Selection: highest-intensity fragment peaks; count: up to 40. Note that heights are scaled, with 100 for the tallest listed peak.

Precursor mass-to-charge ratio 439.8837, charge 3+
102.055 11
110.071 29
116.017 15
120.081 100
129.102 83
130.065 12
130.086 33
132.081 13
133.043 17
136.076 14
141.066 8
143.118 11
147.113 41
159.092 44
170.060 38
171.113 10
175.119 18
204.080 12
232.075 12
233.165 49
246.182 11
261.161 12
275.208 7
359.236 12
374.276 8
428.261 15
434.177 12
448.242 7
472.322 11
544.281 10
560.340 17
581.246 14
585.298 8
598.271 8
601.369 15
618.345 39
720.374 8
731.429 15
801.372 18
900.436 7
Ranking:
* QGQHFC[Carbamidomethyl]GGSLVK (confidence 90%)
Mods: carbamidomethylation on C6; Chemical formula: C56H88N18O17S; Calculated mass: 1316.6296 Da; Mass error: -0.2 ppm; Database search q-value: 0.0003; Protein's organism: Homo sapiens; Neutral mass: 1316.629 Da; Order taken from the database: Q1-F5, G7-L10
Peak assignments: 147.11 [y1], 246.18 [y2], 560.34 [y6], 720.37 [y7], 598.27 [b5], 129.10 [y1-H2O], 130.09 [y1-NH3], 434.18 [b4-NH3], 581.25 [b5-NH3], 110.07 [immonium H], 120.08 [immonium F], 133.04 [immonium C(cam)]
Likely co-fragmented peptide: WC[Carbamidomethyl]AVSEHEATK, charge 3, m/z 439.87; its peaks: 448.24 [y4], 585.30 [y5], 801.37 [y7], 900.44 [y8]

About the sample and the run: Taxon: Homo sapiens. Conditions of this sample: material: wound fluid; clinical group: fingertip amputation wound; treatment: silicone finger cap. The proteins were cleaved with trypsin. Spectrometer: Q Exactive HF.